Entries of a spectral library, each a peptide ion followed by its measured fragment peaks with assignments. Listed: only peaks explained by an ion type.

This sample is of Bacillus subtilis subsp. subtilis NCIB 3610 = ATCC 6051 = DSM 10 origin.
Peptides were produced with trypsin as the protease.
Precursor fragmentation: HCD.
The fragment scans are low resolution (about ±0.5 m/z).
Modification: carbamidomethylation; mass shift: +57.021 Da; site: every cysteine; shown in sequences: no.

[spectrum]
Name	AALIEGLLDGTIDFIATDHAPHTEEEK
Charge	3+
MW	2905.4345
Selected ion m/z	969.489
#;m/z;relative abundance;Ion
1;256.18;100;b3
2;276.17;11;y2
3;341.14;29;a4
4;369.21;28;b4
5;498.19;13;b5
6;527.19;19;a6
7;534.14;17;y4
8;539.32;12;y9²⁺
9;555.21;28;b6
10;635.23;16;y5
11;869.24;46;y7
12;940.36;19;y8
13;1006.46;64;y18²⁺
14;1063.71;34;y19²⁺
15;1077.42;20;y9
16;1078.45;16;y9 isotope
17;1177.01;17;y21²⁺
P(correct): 99%

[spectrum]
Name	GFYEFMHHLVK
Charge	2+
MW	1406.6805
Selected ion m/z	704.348
#;m/z;relative abundance;Ion
1;205.13;48;b2
2;246.18;55;y2
3;350.19;38;b3-H2O
4;359.23;34;y3
5;368.08;68;b3
6;456.32;34;y7²⁺
7;496.28;100;y4
8;511.80;29;y8-H2O²⁺
9;520.66;23;y8²⁺
10;602.41;61;y9²⁺
11;633.28;82;y5
12;676.26;24;y10²⁺
13;764.25;52;y6
14;894.27;30;b7-H2O
15;911.43;73;y7
16;1022.50;22;y8-H2O
17;1040.51;68;y8
18;1041.62;23;y8 isotope
19;1049.34;40;b8
20;1050.40;24;b8 isotope
21;1162.43;27;b9
P(correct): 99%

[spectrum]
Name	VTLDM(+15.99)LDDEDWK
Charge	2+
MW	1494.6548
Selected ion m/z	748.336
#;m/z;relative abundance;Ion
1;201.10;43;b2
2;296.18;17;b3-H2O
3;316.09;33;y2-NH3
4;333.29;100;y2
5;404.16;25;y6²⁺
6;577.10;12;y4
7;692.24;16;y5
8;807.03;33;y6
9;920.36;37;y7
10;1067.28;12;y8
11;1182.39;37;y9
12;1183.39;21;y9 isotope
P(correct): 99%